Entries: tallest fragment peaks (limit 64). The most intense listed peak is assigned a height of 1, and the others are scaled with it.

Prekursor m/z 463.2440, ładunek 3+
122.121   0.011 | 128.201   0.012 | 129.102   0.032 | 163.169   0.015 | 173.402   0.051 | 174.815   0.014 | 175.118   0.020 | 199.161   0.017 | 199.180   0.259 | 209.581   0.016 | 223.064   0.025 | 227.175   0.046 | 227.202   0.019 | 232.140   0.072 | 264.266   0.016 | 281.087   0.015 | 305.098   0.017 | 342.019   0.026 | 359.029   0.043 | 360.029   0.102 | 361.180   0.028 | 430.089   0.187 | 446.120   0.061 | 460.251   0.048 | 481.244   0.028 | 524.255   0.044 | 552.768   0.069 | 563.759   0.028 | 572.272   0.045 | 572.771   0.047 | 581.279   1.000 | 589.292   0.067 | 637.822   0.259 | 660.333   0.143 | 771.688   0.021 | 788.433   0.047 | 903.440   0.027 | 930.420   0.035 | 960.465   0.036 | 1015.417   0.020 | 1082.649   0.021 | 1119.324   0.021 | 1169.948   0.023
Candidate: IIGGSGDKAEVEGR
Certainty: almost certain, 99%
PTMs: none
Elemental formula: C57H98N18O22
Calculated monoisotopic mass: 1386.7103 Da
Error: -0.1 ppm
Matched intensity: 72%
Backbone bonds with an ion: 13 of 13
Source protein: Chaperonin GroEL (groEL2, A0A0D8FX83)
Neutral mass: 1386.710 Da
Residues whose order the peaks leave open: none
Explained peaks: 175.118 [y1], 232.140 [y2], 361.180 [y3], 460.251 [y4], 589.292 [y5], 660.333 [y6], 788.433 [y7], 903.440 [y8], 960.465 [y9], 524.255 [y10++], 552.768 [y11++], 581.279 [y12++], 637.822 [y13++], 227.175 [b2], 572.272 [y5-NH3], 572.771 [y12-NH3++], 199.180 [a2]

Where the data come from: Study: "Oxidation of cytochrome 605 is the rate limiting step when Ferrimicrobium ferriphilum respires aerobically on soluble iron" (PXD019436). Species of origin: Ferrimicrobium acidiphilum DSM 19497. Sample details: strain: DSM 19497; material: cells. The proteins underwent trypsin digestion. For these measurements the instrument was Orbitrap Fusion and fragmentation was done by HCD.